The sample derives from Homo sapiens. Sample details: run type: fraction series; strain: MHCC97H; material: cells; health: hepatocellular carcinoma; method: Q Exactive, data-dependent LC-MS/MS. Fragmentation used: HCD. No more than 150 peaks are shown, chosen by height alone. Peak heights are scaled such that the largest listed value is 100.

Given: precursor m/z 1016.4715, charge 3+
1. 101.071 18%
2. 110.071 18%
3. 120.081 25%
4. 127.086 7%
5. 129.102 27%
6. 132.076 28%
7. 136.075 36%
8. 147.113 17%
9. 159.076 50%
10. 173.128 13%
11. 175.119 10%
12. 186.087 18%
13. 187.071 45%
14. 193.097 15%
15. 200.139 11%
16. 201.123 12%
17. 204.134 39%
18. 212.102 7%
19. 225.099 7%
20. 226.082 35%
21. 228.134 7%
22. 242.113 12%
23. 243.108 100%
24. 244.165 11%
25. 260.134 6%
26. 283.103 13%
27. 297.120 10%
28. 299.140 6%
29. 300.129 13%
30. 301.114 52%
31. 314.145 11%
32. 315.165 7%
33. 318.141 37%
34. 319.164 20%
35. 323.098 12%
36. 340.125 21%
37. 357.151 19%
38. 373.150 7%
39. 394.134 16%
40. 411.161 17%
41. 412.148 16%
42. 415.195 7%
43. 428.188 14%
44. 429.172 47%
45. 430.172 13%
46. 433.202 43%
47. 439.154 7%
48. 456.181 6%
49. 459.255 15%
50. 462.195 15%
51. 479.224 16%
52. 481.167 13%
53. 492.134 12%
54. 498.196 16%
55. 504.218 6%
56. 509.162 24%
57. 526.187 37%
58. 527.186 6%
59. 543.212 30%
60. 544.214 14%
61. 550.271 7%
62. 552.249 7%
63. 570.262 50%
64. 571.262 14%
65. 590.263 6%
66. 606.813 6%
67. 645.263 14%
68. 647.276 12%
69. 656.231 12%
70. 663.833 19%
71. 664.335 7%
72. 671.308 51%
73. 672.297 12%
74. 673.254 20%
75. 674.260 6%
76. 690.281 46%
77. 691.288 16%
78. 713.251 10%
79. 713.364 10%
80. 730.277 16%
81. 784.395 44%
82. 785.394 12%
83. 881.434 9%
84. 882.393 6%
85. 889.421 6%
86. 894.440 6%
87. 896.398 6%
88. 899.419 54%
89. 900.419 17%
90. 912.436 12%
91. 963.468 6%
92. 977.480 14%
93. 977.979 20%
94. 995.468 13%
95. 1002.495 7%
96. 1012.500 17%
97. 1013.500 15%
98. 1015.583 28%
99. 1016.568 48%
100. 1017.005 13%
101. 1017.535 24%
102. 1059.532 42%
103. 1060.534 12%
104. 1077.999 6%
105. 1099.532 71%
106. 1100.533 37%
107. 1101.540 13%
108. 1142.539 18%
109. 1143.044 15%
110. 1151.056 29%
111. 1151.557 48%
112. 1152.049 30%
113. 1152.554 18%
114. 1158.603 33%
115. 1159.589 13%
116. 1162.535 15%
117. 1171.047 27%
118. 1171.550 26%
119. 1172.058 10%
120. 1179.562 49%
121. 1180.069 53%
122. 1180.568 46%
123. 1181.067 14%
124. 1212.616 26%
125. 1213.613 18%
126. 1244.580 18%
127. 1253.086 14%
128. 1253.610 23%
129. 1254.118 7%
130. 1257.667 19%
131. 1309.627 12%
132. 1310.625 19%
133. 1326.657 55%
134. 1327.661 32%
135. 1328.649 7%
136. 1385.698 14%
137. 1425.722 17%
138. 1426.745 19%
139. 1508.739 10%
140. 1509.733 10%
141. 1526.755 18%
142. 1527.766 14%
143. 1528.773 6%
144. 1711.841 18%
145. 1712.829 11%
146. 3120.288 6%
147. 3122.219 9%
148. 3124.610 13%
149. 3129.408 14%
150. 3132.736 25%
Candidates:
* DANQNFGPSYNQGQTVNLSLDLTHNN[Deamidated]GK 0.98
Modified residues: deamidation on N26
Molecular formula: C128H195N39O48
Theoretical neutral mass: 3046.4017 Da
Organism: Homo sapiens
Measured neutral mass: 3046.393 Da
Identified fragments: 101.07 -> Q immonium, 110.07 -> H immonium, 120.08 -> F immonium, 129.10 -> y1-H2O, 136.08 -> Y immonium, 147.11 -> y1, 159.08 -> a2, 173.13 -> int. TV-CO, 186.09 -> int. AN, 187.07 -> b2, 200.14 -> int. NL-CO, 201.12 -> int. TV, 204.13 -> y2, 228.13 -> int. NL, 242.11 -> int. GPS, 243.11 -> int. NQ, 283.10 -> b3-H2O, 300.13 -> int. NQG, 301.11 -> b3, 314.15 -> int. ANQ, 315.17 -> int. TVN, 319.16 -> y3, 357.15 -> int. NQN, 411.16 -> b4-H2O, 412.15 -> b4-NH3, 428.19 -> int. ANQN, 429.17 -> b4, 430.17 -> b4 iso1, 433.20 -> y4, 462.20 -> int. PSYN, 504.22 -> int. NQNF, 526.19 -> b5-NH3, 527.19 -> b5-NH3 iso1, 543.21 -> b5, 544.21 -> b5 iso1, 550.27 -> y10++, 570.26 -> y5, 571.26 -> y5 iso1, 606.81 -> y11++, 647.28 -> int. PSYNQG, 663.83 -> y12++, 664.34 -> y12++ iso1, 671.31 -> y6, 673.25 -> b6-NH3, 674.26 -> b6-NH3 iso1, 690.28 -> b6, 691.29 -> b6 iso1, 713.36 -> y13++, 730.28 -> b7-NH3, 784.40 -> y7, 785.39 -> y7 iso1, 882.39 -> y8-NH3, 899.42 -> y8, 900.42 -> y8 iso1, 977.48 -> y18++, 977.98 -> y18++ iso1, 995.47 -> y9-NH3, 1012.50 -> y9, 1013.50 -> y9 iso1, 1099.53 -> y10, 1100.53 -> y10 iso1, 1101.54 -> y10 iso2, 1142.54 -> y21-NH3++, 1143.04 -> y21-NH3++ iso1, 1151.06 -> y21++, 1151.56 -> y21++ iso1, 1152.05 -> y21++ iso2, 1152.55 -> y21++ iso3, 1171.05 -> y22-NH3++, 1171.55 -> y22-NH3++ iso1, 1172.06 -> y22-NH3++ iso2, 1179.56 -> y22++, 1180.07 -> y22++ iso1, 1180.57 -> y22++ iso2, 1181.07 -> y22++ iso3, 1212.62 -> y11, 1213.61 -> y11 iso1, 1244.58 -> y23-NH3++, 1253.09 -> y23++, 1309.63 -> y12-NH3, 1310.63 -> y12-NH3 iso1, 1326.66 -> y12, 1327.66 -> y12 iso1, 1425.72 -> y13, 1526.76 -> y14, 1527.77 -> y14 iso1, 1528.77 -> y14 iso2, 1711.84 -> y16